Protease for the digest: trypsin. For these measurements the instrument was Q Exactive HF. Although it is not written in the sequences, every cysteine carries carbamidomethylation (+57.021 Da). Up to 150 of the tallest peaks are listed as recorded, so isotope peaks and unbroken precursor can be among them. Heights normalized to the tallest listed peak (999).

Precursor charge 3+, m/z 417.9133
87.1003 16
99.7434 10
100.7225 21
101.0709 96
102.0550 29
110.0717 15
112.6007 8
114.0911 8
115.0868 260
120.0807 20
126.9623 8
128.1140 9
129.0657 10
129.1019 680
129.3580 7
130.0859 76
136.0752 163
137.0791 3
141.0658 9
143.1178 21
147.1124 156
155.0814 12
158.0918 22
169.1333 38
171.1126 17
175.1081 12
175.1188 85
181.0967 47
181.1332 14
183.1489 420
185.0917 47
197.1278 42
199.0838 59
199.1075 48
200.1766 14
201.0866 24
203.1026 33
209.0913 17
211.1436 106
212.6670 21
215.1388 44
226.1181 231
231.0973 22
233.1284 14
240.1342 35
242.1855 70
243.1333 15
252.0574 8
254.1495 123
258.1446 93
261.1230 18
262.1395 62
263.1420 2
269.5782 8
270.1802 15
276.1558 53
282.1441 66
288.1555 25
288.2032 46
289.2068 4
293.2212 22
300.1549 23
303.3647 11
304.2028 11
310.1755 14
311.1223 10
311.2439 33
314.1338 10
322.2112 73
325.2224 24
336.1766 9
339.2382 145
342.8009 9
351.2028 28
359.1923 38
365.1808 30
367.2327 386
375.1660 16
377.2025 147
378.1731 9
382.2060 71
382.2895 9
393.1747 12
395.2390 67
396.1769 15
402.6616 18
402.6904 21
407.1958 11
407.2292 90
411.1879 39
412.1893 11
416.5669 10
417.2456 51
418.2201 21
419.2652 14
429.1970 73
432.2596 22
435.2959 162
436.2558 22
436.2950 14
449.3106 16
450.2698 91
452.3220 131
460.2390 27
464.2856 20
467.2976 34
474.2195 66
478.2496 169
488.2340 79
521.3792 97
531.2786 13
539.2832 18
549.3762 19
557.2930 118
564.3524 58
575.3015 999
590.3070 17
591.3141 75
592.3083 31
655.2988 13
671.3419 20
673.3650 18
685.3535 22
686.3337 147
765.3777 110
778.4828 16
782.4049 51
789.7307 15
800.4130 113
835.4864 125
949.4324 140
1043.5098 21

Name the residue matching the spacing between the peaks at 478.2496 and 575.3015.
Gap 97.0519: proline (P), residue mass 97.0528.

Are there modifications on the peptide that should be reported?
No.

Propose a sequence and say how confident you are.
LKPIPQPTTEK
Confidence: 0.99

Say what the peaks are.
101.0709 -> imm Q; 102.0550 -> imm E; 129.1019 -> y1-H2O; 130.0859 -> y1-NH3; 147.1124 -> y1; 242.1855 -> b2; 258.1446 -> y2-H2O; 276.1558 -> y2; 282.1441 -> internal PTT-H2O; 288.1555 -> y5^2; 300.1549 -> internal PTT; 311.2439 -> a3; 322.2112 -> b3-NH3; 339.2382 -> b3; 359.1923 -> y3-H2O; 377.2025 -> y3; 429.1970 -> internal PTTE; 435.2959 -> b4-NH3; 436.2558 -> internal PIPQ; 436.2950 -> b4-NH3+i; 452.3220 -> b4; 460.2390 -> y4-H2O; 478.2496 -> y4; 521.3792 -> a5; 549.3762 -> b5; 557.2930 -> y5-H2O; 575.3015 -> y5; 685.3535 -> y6-H2O; 686.3337 -> y6-NH3; 782.4049 -> y7-H2O; 800.4130 -> y7